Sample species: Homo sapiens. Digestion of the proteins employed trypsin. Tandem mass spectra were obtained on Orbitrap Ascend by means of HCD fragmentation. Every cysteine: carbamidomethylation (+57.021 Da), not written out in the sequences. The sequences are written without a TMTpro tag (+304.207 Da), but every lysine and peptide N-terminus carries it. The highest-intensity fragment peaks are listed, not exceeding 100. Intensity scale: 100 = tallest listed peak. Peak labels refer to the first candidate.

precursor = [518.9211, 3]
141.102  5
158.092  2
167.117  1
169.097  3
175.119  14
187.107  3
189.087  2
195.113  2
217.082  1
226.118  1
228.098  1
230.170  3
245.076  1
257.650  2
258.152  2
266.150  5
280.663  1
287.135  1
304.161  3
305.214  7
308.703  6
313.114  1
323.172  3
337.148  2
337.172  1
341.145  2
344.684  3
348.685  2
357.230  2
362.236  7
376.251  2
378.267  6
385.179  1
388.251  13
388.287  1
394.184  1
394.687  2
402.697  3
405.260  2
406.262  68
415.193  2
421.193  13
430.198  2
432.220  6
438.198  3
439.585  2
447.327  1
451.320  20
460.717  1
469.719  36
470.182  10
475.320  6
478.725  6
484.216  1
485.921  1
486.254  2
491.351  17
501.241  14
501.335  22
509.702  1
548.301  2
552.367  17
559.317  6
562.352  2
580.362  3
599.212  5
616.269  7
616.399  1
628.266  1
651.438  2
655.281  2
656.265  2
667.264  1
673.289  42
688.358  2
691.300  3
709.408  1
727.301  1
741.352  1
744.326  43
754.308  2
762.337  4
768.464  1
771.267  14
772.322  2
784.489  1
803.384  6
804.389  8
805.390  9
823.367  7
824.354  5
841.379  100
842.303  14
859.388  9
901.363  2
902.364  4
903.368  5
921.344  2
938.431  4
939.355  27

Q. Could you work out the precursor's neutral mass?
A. It comes to 1553.741 Da, via (m/z − 1.00728) × 3.

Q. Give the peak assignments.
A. 175.119 -> y1 +R | 304.161 -> y2 +E | 432.220 -> y3 +Q | 599.212 -> y4 +S(ph) | 771.267 -> y6 +GD | 842.303 -> y7 +A | 939.355 -> y8 +P | 470.182 -> y8(2+) | 406.262 -> b1 +T | 616.399 -> b3 +LP | 784.489 -> b5 +PA | 158.092 -> y1-NH3 | 287.135 -> y2-NH3 | 415.193 -> y3-NH3 | 501.241 -> y4-H3PO4 | 616.269 -> y5-H3PO4 | 673.289 -> y6-H3PO4 | 337.148 -> y6-H3PO4(2+) | 744.326 -> y7-H3PO4 | 841.379 -> y8-H3PO4 | 921.344 -> y8-H2O | 421.193 -> y8-H3PO4(2+) | 938.431 -> y9-H3PO4 | 469.719 -> y9-H3PO4(2+) | 509.702 -> y9-H2O(2+) | 501.335 -> b2-H2O | 378.267 -> a1 | 491.351 -> a2 | 141.102 -> internal-PA-CO | 167.117 -> internal-PP-CO | 169.097 -> internal-PA | 195.113 -> internal-PP | 226.118 -> internal-PAG | 266.150 -> internal-PPA | 323.172 -> internal-PPAG | 341.145 -> internal-PAGD | 438.198 -> internal-PPAGD | 305.214 -> tag ion

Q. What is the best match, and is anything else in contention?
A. TLPPAGDS(ph)QER
How sure: firm, 99%

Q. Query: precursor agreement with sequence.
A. The theoretical m/z is 518.9210, which gives an error of +0.2 ppm.

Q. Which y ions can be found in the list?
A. y1, y2, y3, y4, y6, y7 and y8.

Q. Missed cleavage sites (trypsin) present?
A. No.

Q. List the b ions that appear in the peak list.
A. b1, b3 and b5.